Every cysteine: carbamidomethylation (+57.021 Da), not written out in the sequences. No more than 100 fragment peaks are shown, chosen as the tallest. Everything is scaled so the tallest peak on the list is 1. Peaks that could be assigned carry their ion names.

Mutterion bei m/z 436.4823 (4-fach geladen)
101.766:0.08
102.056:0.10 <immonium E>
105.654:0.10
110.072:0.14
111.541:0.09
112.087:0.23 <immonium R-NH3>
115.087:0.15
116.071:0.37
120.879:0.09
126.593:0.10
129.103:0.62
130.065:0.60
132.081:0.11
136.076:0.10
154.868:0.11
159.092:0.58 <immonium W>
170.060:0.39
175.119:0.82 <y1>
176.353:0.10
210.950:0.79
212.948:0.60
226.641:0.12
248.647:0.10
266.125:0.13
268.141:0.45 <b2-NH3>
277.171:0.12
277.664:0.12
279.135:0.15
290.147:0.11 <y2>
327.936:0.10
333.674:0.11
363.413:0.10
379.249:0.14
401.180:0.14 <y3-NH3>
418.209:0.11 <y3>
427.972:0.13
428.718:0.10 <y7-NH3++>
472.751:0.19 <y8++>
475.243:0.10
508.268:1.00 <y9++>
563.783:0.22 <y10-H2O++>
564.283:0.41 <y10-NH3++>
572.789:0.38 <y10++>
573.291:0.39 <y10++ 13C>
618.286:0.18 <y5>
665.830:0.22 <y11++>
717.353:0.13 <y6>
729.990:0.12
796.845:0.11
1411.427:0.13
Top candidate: QRKWEAARVAEQDR
Confidence: firm, 99%
PTMs: none; Molecular formula: C73H119N27O23; Precursor mass error: +1.7 ppm; Share of listed intensity explained: 48%; Bonds covered: 9 of 13; Residues whose order the peaks leave open: Q1-K3, A7-R8, A10-E11

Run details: The sample analysed here came from Homo sapiens. Fragmentation was carried out by HCD.